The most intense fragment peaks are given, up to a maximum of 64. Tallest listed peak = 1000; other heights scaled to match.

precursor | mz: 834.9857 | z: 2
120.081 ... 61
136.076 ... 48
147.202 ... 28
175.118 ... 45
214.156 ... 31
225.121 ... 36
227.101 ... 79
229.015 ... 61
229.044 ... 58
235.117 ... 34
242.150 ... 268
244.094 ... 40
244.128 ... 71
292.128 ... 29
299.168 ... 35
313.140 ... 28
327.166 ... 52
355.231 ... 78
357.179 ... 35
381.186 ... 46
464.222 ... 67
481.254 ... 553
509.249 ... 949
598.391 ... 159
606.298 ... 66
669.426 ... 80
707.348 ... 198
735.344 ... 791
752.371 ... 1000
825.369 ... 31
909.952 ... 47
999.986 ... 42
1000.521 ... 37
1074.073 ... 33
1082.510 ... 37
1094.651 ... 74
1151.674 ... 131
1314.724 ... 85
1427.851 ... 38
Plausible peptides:
  LQLYGPTNIAPIIQK [probable, 90%]
PTMs: none
Elemental formula: C78H129N19O21
Error: -2.5 ppm
Backbone bonds with an ion: 6 of 14
Source protein: Copine-4 (CPNE4, Q96A23)
Organism: Homo sapiens
Residues the ladder does not order: L1-Q2, P6-I9, P11-K15
Matched peaks: 598.391 (y5), 669.426 (y6), 1094.651 (y10), 1151.674 (y11), 1314.724 (y12), 242.150 (b2), 355.231 (b3), 225.121 (b2-NH3), 214.156 (a2), 136.076 (Y immonium)

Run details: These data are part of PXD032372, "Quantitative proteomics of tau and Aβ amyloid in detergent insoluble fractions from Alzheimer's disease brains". Derived from Homo sapiens. Experimental condition: material: frontal cortex; clinical group: Alzheimer's disease. Protease for the digest: trypsin. Instrument = Orbitrap Eclipse; fragmentation = HCD.